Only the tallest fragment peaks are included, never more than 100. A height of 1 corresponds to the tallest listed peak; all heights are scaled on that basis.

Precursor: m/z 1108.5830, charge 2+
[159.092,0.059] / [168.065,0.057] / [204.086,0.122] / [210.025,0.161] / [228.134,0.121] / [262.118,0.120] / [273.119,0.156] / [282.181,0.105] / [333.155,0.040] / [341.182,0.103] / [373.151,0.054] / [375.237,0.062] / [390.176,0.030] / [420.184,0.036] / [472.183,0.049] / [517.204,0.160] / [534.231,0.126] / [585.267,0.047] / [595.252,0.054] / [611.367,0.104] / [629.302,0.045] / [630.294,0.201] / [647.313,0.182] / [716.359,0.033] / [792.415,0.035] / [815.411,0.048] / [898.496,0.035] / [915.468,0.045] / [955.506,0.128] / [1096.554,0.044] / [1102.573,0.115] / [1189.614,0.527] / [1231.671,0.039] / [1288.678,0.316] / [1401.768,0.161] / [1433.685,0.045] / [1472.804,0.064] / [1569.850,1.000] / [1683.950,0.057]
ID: SGQFNLPAIVSFGTWHVVTR
Confidence: 0.99
Lower-ranked matches: none close
Modifications: none; Formula: C103H154N28O27; Share of listed intensity explained: 81%; Organism: Salmo salar; Measured neutral mass: 2215.151 Da; Order not shown by the fragments: S1-Q3, T14-W15, H16-V17, V18-R20
Ion assignments:
159.09  Imm-W
228.13  internal-NL
262.12  internal-FN
273.12  b3
282.18  internal-LPA
333.16  internal-GQF
375.24  y3
390.18  internal-QFN
420.18  b4
517.20  b5-17
534.23  b5
611.37  y5
629.30  b6-18
630.29  b6-17
647.31  b6
815.41  b8
898.50  y7
955.51  y8
1102.57  y9
1189.61  y10
1288.68  y11
1401.77  y12
1472.80  y13
1569.85  y14

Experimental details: Sample source (organism): Salmo salar. Atlantic salmon were fed a fishmeal control diet or diets with soybean meal and/or Candida utilis yeast to study distal intestine responses and plasma proteome changes. Plasma from four fish per diet (fishmeal, soybean meal, soybean meal plus 200 g/kg C. utilis, fishmeal plus 200 g/kg C. utilis) was sampled after 30 days of feeding and analysed by label-free proteomics. Sample conditions: material: blood plasma. Proteolysis was carried out with trypsin. Instrument for these spectra: Q Exactive.